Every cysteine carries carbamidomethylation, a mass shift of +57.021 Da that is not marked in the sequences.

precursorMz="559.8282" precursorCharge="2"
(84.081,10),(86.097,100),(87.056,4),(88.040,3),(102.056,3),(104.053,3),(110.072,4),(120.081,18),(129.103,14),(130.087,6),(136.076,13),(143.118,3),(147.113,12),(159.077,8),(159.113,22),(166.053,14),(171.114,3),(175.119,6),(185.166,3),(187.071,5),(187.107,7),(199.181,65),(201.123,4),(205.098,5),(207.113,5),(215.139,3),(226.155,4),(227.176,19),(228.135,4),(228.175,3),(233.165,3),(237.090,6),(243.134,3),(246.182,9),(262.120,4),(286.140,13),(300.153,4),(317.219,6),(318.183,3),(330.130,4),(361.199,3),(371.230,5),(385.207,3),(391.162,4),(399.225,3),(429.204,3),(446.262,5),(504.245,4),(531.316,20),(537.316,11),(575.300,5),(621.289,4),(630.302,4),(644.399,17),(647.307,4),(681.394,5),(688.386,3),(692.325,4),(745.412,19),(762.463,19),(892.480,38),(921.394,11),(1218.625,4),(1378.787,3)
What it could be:
- LIFGIEEAVK 99%
Mods: none; Formula: C53H87N11O15; Error: +3.2 ppm; Share of listed intensity explained: 57%; Backbone bonds with an ion: 8 of 9; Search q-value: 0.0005; Protein: GTP cyclohydrolase II (SMACR_07018, A0A8S8ZCW7); Protein positions: 354-363; Organism: Sordaria macrospora; Neutral mass: 1117.642 Da; Residues whose order the peaks leave open: none
Identified fragments: 84.081 imm. K-17; 86.097 imm. L/I; 102.056 imm. E; 120.081 imm. F; 129.103 y1-18; 130.087 y1-17; 143.118 internal GI-28; 147.113 y1; 171.114 internal GI; 199.181 a2; 205.098 internal FG; 215.139 internal IE-28; 227.176 b2; 243.134 internal IE; 246.182 y2; 300.153 internal GIE; 317.219 y3; 318.183 internal IFG; 330.130 internal EEA; 446.262 y4; 575.300 y5; 688.386 y6; 745.412 y7; 892.480 y8

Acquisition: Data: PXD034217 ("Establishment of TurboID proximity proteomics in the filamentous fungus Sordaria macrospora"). The sample was taken from Sordaria macrospora. Sample details: material: mycelium; medium: Sordaria Westergaard's medium with 50 nM biotin and 40 mg/L arginine; time: 4 days growth; treatment: biotin boost 10 µM, 30 min; extract: biotin affinity purification (Strep-Tactin). Protease for the digest: trypsin. Data acquired on Q Exactive HF. Fragment m/z values are singly charged equivalents where a charge could be assigned, and as recorded otherwise.